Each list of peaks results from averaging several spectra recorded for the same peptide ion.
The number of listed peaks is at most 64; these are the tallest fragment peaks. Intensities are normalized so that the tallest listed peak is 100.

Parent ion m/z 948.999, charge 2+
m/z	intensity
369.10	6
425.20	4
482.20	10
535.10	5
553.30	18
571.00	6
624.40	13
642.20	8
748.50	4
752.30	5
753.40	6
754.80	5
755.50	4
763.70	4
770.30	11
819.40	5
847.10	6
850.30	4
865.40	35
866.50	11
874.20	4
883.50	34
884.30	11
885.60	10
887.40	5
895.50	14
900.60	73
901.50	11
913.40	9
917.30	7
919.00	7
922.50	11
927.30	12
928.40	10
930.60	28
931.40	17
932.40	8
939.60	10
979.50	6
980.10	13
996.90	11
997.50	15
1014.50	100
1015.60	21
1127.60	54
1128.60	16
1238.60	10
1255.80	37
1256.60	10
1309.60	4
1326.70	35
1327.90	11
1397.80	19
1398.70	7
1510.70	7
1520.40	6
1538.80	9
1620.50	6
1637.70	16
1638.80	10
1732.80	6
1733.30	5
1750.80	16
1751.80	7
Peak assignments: 369.10 -> b3-H2O | 482.20 -> b4-H2O | 553.30 -> b5-H2O | 571.00 -> b5 | 624.40 -> b6-H2O | 642.20 -> b6 | 752.30 -> b7-H2O | 753.40 -> b7-NH3 | 770.30 -> b7 | 865.40 -> b8-H2O | 883.50 -> b8 | 900.60 -> y8 | 901.50 -> y8 13C | 979.50 -> b9-H2O | 997.50 -> b9 | 1014.50 -> y9 | 1015.60 -> y9 13C | 1127.60 -> y10 | 1128.60 -> y10 13C | 1238.60 -> y11-NH3 | 1255.80 -> y11 | 1309.60 -> y12-NH3 | 1326.70 -> y12 | 1397.80 -> y13 | 1398.70 -> y13 13C | 1538.80 -> b14 | 1637.70 -> b15 | 1638.80 -> b15 13C | 1732.80 -> b16-H2O | 1750.80 -> b16 | 1751.80 -> b16 13C
Sequence: EQELAAQLNPESEVVLK - 0.99
PTMs: none
Chemical formula: C82H137N21O30
Bond coverage: 9 of 16
Protein's organism: Schizosaccharomyces pombe
Stretches of unproven order: E1-L4, P10-V14

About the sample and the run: The sample derives from Schizosaccharomyces pombe. Fragmentation mode: CID. Fragment m/z values are accurate only to about 0.5.